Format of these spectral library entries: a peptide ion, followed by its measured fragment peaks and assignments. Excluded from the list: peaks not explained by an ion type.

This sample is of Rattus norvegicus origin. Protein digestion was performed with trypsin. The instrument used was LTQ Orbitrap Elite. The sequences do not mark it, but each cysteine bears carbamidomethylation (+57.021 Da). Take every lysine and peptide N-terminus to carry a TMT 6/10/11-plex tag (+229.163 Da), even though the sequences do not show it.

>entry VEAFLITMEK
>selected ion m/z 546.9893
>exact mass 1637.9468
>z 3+
m/z 789.47 intensiteit 65 [b5]
m/z 676.39 intensiteit 100 [b4]
m/z 636.36 intensiteit 26 [y3]
m/z 529.32 intensiteit 62 [b3]
m/z 505.32 intensiteit 76 [y2]
m/z 376.28 intensiteit 74 [y1]
m/z 230.17 intensiteit 27 [cleaved tag]
m/z 120.08 intensiteit 65 [F immonium]
Assignment confidence: 99%

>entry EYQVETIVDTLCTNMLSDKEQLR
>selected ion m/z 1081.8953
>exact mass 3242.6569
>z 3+
m/z 1463.80 intensiteit 12 [y10 isotope]
m/z 1462.79 intensiteit 11 [y10]
m/z 1306.68 intensiteit 30 [b9]
m/z 1217.71 intensiteit 15 [y8]
m/z 1191.65 intensiteit 17 [b8]
m/z 1104.62 intensiteit 27 [y7]
m/z 1092.58 intensiteit 37 [b7]
m/z 1076.22 intensiteit 23 [parent-NH3 3+]
m/z 1074.57 intensiteit 14 [b7-H2O]
m/z 979.49 intensiteit 53 [b6]
m/z 969.50 intensiteit 20 [y14 2+]
m/z 961.48 intensiteit 31 [b6-H2O]
m/z 902.56 intensiteit 32 [y5]
m/z 878.45 intensiteit 48 [b5]
m/z 862.44 intensiteit 12 [y12 2+]
m/z 749.40 intensiteit 42 [b4]
m/z 721.41 intensiteit 10 [a4]
m/z 650.33 intensiteit 71 [b3]
m/z 622.34 intensiteit 15 [a3]
m/z 522.28 intensiteit 31 [b2]
m/z 494.28 intensiteit 10 [a2]
m/z 451.78 intensiteit 61 [y5 2+]
m/z 416.26 intensiteit 18 [y3]
m/z 359.21 intensiteit 54 [b1]
m/z 331.22 intensiteit 22 [a1]
m/z 292.13 intensiteit 16 [internal YQ]
m/z 288.20 intensiteit 10 [y2]
m/z 230.17 intensiteit 100 [cleaved tag]
m/z 215.14 intensiteit 10 [internal TI]
m/z 175.12 intensiteit 46 [y1]
m/z 136.08 intensiteit 25 [Y immonium]
m/z 133.04 intensiteit 10 [C(cam) immonium]
m/z 102.05 intensiteit 12 [E immonium]
Assignment confidence: 99%

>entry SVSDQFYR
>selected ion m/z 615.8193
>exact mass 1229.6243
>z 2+
m/z 1056.52 intensiteit 5 [b7]
m/z 914.44 intensiteit 6 [y7]
m/z 893.46 intensiteit 15 [b6]
m/z 865.46 intensiteit 7 [a6]
m/z 815.37 intensiteit 8 [y6]
m/z 746.39 intensiteit 32 [b5]
m/z 718.39 intensiteit 6 [a5]
m/z 618.33 intensiteit 54 [b4]
m/z 613.31 intensiteit 42 [y4]
m/z 595.30 intensiteit 6 [y4-H2O]
m/z 503.30 intensiteit 7 [b3]
m/z 416.27 intensiteit 11 [b2]
m/z 338.18 intensiteit 6 [y2]
m/z 321.16 intensiteit 15 [y2-NH3]
m/z 317.20 intensiteit 14 [b1]
m/z 289.21 intensiteit 6 [a1]
m/z 230.17 intensiteit 100 [cleaved tag]
m/z 175.12 intensiteit 52 [y1]
m/z 158.09 intensiteit 13 [y1-NH3]
m/z 136.08 intensiteit 46 [Y immonium]
m/z 120.08 intensiteit 26 [F immonium]
m/z 112.09 intensiteit 5 [R-NH3 immonium]
m/z 101.07 intensiteit 5 [Q immonium]
Assignment confidence: 99%

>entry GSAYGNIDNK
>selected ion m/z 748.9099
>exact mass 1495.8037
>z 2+
m/z 1210.63 intensiteit 4 [y9]
m/z 1123.60 intensiteit 3 [y8]
m/z 1121.54 intensiteit 5 [b9]
m/z 1052.56 intensiteit 9 [y7]
m/z 1007.50 intensiteit 34 [b8]
m/z 892.47 intensiteit 8 [b7]
m/z 889.50 intensiteit 15 [y6]
m/z 864.48 intensiteit 6 [a7]
m/z 832.47 intensiteit 5 [y5]
m/z 779.39 intensiteit 21 [b6]
m/z 751.40 intensiteit 5 [a6]
m/z 740.40 intensiteit 16 [parent-NH3 2+]
m/z 739.90 intensiteit 6 [parent-H2O 2+]
m/z 718.44 intensiteit 5 [y4]
m/z 665.34 intensiteit 7 [b5]
m/z 608.32 intensiteit 14 [b4]
m/z 605.35 intensiteit 16 [y3]
m/z 580.33 intensiteit 10 [a4]
m/z 490.32 intensiteit 51 [y2]
m/z 473.29 intensiteit 5 [y2-NH3]
m/z 417.27 intensiteit 13 [a3]
m/z 376.28 intensiteit 20 [y1]
m/z 374.22 intensiteit 14 [b2]
m/z 346.23 intensiteit 9 [a2]
m/z 287.19 intensiteit 11 [b1]
m/z 259.20 intensiteit 4 [a1]
m/z 230.17 intensiteit 100 [cleaved tag]
m/z 136.08 intensiteit 4 [Y immonium]
Assignment confidence: 99%